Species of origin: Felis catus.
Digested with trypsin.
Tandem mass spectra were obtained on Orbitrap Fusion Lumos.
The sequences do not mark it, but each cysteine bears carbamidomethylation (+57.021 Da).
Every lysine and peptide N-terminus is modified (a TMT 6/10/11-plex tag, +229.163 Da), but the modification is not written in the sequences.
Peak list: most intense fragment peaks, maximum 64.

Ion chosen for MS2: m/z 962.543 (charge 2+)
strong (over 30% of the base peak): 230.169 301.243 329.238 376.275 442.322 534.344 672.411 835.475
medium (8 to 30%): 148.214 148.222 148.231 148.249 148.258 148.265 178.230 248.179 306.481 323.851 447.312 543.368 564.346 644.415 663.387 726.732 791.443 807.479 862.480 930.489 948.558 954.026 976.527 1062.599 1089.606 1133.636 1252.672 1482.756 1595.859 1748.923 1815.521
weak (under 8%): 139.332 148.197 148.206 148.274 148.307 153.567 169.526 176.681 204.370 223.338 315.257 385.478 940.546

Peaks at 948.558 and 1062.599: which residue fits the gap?
The observed gap, 114.041, agrees with the residue mass of asparagine (N), 114.043.

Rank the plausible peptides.
VITEYLNAQESAK
Estimated confidence: 0.99
Other candidates: -

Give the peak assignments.
230.169 = whole tag | 329.238 = b1 | 672.411 = b4 | 835.475 = b5 | 376.275 = y1 | 534.344 = y3 | 442.322 = b2 | 301.243 = a1 | 1482.756 = y11 | 976.527 = y7 | 1089.606 = y8 | 948.558 = b6 | 862.480 = y6 | 1062.599 = b7 | 663.387 = y4 | 791.443 = y5 | 1252.672 = y9 | 543.368 = b3 | 954.026 = parent-NH3++ | 1133.636 = b8 | 807.479 = a5 | 644.415 = a4 | 447.312 = y2

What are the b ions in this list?
b1, b2, b3, b4, b5, b6, b7 and b8.

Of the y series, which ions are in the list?
y1, y2, y3, y4, y5, y6, y7, y8, y9 and y11.

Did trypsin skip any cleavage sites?
Missed sites: 0.

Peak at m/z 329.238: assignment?
m/z 329.238: b1, the first residue (V), charge 1+.